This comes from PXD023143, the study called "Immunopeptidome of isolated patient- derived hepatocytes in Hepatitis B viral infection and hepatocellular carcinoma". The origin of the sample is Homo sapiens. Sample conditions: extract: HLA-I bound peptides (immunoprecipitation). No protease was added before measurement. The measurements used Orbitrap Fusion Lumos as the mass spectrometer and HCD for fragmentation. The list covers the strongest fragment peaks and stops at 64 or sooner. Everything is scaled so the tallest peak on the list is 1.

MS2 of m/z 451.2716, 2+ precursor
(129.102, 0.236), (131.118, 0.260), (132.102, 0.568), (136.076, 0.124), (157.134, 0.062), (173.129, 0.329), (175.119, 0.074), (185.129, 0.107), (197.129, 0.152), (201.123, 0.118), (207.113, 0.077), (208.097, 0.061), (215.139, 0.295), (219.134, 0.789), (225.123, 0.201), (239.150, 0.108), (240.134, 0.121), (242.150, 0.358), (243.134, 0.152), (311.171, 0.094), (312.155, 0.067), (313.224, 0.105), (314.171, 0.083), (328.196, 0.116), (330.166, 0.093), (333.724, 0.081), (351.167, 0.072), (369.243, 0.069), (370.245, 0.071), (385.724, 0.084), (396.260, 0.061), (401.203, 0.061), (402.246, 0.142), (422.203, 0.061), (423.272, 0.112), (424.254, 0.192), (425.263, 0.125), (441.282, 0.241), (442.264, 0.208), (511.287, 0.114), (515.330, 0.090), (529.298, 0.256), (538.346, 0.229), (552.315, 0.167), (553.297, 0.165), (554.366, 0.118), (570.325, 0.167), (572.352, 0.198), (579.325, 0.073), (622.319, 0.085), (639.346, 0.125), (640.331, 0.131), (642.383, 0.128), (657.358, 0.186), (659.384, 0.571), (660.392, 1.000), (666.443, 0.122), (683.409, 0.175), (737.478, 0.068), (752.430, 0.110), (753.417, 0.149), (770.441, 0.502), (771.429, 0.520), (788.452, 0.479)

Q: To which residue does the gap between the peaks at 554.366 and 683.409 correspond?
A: The separation is 129.043, consistent with glutamate (E) at residue mass 129.043.

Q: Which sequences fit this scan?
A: IQKALESI
Reliability: 98%
Other contenders: n/a

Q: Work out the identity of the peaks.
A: 132.102 y1 | 219.134 y2 | 660.392 y6 | 788.452 y7 | 242.150 b2 | 370.245 b3 | 441.282 b4 | 554.366 b5 | 683.409 b6 | 770.441 b7 | 385.724 b7++ | 201.123 y2-H2O | 330.166 y3-H2O | 642.383 y6-H2O | 771.429 y7-NH3 | 225.123 b2-NH3 | 423.272 b4-H2O | 424.254 b4-NH3 | 752.430 b7-H2O | 753.417 b7-NH3 | 442.264 prec-H2O++ | 157.134 int. AL-CO | 185.129 int. AL | 215.139 int. LE-CO | 243.134 int. LE | 313.224 int. KAL | 314.171 int. ALE | 328.196 int. QKA | 401.203 int. ALES

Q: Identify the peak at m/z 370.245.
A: The identity of the m/z 370.245 peak is b3: the first 3 residues (IQK), charge 1+.

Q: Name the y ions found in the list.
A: y1, y2, y6 and y7.

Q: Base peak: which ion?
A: For m/z 660.392, the assignment is y6: the last 6 residues (KALESI), charge 1+.